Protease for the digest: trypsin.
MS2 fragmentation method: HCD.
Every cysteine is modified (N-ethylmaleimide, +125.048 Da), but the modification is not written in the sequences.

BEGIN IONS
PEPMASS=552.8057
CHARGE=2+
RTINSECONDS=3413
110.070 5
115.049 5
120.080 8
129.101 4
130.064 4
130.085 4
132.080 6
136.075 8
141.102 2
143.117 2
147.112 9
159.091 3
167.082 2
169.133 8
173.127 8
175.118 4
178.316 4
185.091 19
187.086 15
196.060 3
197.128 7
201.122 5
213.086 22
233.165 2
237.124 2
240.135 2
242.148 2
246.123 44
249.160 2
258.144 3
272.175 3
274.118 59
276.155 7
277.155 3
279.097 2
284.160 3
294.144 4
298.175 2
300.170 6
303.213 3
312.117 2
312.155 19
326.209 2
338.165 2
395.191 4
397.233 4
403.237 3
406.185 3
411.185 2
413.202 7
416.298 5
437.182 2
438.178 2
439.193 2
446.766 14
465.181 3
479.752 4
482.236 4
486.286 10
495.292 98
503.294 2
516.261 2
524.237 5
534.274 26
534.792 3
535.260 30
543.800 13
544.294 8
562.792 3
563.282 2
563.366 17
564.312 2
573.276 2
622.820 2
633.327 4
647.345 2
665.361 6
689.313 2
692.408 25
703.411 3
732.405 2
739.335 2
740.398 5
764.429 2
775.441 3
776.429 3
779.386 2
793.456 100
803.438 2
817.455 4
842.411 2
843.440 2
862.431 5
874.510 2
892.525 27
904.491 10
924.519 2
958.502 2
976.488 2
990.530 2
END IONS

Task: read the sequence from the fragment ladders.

Since the precursor at m/z 552.8057 has charge 2+, its neutral mass is 1103.597 Da.

y ions: C-terminus first, starting mass water plus a proton (19.018):
y1 147.112: +128.094 = K
y2 303.213: +156.101 = R
y3 416.298: +113.085 = L/I
y4 563.366: +147.068 = F
y5 692.408: +129.042 = E
y6 793.456: +101.048 = T
y7 892.525: +99.069 = V
Mass difference, last y ion to MH+: 212.08 = possibly D + P (order not shown)

Reading from the N-terminal end, the b series starts at a proton (1.007):
b2 213.086: +212.079 = possibly D + P (order not shown)
b3 312.155: +99.069 = V
b4 413.202: +101.047 = T
b6 689.313: +276.111 = possibly E + F (order not shown)
b8 958.502: +269.189 = possibly L/I + R (order not shown)
Delta (MH+ - H2O - last b): 128.09 = K

From these steps alone: [212.079 Da]VTEFLRK. Mass does not tell L from I, so L stands for either.

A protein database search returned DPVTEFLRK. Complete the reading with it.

212.079 Da is DP, whose residues add up to 212.080.
Calculated mass 1103.598 Da; observed 1103.597 Da.

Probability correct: 99%
Assigned peaks: y1 (147.11); y2 (303.21); y3 (416.30); y4 (563.37); y5 (692.41); y6 (793.46); y6(2+) (397.23); y7 (892.53); y7(2+) (446.77); y8(2+) (495.29); b2 (213.09); b3 (312.16); b4 (413.20); b6 (689.31); b8 (958.50); b8(2+) (479.75); y1-18 (129.10); y1-17 (130.09); y6-18 (775.44); y6-17 (776.43); y7-18 (874.51); y8-18(2+) (486.29); b3-18 (294.14); b4-18 (395.19); b5-18 (524.24); a2 (185.09); a3 (284.16); precursor-18(2+) (543.80); precursor-17(2+) (544.29); internal-PV-28 (169.13); internal-VT-28 (173.13); internal-PV (197.13); internal-VT (201.12); internal-PVT (298.18); Imm-F (120.08)